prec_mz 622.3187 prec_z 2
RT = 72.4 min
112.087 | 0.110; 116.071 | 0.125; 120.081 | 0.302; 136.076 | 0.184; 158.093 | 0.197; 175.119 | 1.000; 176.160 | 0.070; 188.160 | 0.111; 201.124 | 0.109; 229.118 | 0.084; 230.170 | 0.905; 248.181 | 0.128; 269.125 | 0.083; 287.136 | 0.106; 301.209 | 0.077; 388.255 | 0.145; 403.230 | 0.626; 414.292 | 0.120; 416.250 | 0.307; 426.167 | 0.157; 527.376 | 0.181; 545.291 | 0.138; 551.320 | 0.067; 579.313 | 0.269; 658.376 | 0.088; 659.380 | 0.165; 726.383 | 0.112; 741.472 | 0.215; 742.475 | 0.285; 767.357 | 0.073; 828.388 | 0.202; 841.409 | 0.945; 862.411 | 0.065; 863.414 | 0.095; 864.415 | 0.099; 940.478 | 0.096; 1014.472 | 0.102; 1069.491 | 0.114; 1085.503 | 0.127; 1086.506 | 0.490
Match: [TMT6plex]-WYFDVER (firm)
Monoisotopic mass: 1242.6236 Da
Mass error: -0.6 ppm
Bond coverage: 6 of 6
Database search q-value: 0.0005
Protein's organism: Homo sapiens
Precursor neutral mass: 1242.623 Da
Order not fixed by the main ion series: none
Peaks accounted for: 175.119: y(1), 841.409: b(4), 230.170: cleaved tag, 403.230: y(3), 416.250: b(1), 120.081: imm(F), 579.313: b(2), 828.388: y(6), 158.093: y(1)-17, 136.076: imm(Y), 426.167: internal YFD, 388.255: a(1), 726.383: b(3), 112.087: imm(R-17), 201.124: internal VE-28, 287.136: y(2)-17, 940.478: b(5), 229.118: internal VE, 551.320: a(2)

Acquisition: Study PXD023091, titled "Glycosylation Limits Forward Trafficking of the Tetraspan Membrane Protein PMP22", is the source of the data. This one is from Homo sapiens. Recorded for this sample: strain: HEK293; material: cell lysate; treatment: anti-myc co-immunoprecipitation (PMP22 bait); extract: anti-myc immunoprecipitate; method: TMT 6-plex, MudPIT LC-MS/MS. Protein cleavage by trypsin. Ion dissociation was performed by HCD.